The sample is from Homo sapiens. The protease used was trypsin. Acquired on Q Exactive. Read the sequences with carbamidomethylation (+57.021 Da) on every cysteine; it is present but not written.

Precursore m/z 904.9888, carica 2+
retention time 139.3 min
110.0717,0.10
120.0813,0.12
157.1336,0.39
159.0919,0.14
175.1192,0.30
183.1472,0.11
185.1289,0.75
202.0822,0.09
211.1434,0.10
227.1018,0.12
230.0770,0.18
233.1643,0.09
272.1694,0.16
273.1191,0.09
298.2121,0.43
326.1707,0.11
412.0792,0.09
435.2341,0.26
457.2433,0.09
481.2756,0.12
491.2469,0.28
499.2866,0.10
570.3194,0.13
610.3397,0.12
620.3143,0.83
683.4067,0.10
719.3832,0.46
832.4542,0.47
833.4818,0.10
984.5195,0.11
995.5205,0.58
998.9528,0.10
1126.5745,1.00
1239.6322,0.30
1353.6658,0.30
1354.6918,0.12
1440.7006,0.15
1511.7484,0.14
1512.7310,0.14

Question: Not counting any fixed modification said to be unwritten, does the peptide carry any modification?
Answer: Negative.

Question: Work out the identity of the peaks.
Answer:
- 175.1192: y1
- 272.1694: y2
- 435.2341: y3
- 620.3143: y5
- 719.3832: y6
- 832.4542: y7
- 995.5205: y8
- 1126.5745: y9
- 1239.6322: y10
- 1511.7484: y13
- 185.1289: b2
- 298.2121: b3
- 570.3194: b6
- 683.4067: b7
- 157.1336: a2
- 202.0822: SN internal
- 273.1191: ASN internal

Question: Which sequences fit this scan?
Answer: {"AIIASNIMYIVGQYPR": "99%"}